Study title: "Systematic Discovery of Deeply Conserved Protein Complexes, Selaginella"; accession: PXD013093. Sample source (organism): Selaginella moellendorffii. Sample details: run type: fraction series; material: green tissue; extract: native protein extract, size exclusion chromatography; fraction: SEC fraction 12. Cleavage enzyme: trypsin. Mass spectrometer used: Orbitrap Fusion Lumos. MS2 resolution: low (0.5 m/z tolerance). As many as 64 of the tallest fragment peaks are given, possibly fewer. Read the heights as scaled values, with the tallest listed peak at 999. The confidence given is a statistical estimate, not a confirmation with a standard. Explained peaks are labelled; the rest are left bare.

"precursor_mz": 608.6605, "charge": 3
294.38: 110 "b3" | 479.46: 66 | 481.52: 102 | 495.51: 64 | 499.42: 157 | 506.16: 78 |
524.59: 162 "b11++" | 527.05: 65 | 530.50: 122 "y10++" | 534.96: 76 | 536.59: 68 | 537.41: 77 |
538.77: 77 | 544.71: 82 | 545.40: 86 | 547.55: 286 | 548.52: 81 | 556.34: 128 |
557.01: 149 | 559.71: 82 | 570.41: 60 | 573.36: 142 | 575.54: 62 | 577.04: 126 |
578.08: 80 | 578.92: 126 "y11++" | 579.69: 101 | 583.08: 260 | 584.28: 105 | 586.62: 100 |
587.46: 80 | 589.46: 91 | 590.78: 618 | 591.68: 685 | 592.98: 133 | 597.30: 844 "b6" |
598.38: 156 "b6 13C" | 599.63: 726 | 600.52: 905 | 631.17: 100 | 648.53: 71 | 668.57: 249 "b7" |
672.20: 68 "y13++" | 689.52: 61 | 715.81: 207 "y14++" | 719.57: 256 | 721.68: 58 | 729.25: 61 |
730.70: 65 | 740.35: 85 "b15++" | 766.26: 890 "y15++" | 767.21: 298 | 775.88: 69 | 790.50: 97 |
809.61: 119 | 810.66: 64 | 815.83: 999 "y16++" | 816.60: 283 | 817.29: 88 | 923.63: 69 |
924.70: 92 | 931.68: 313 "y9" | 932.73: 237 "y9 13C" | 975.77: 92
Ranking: {"GHVTSDAPKPGTPAYVVK": 0.99}
Modified residues: none
Elemental formula: C82H130N22O25
Precursor mass error: +1.1 ppm
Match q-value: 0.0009
Protein match: SNU114 homolog (SELMODRAFT_231460, D8RFX7)
Observed mass: 1822.960 Da
Order not fixed by the main ion series: G1-H2, P10-G11, T12-Y15, V16-K18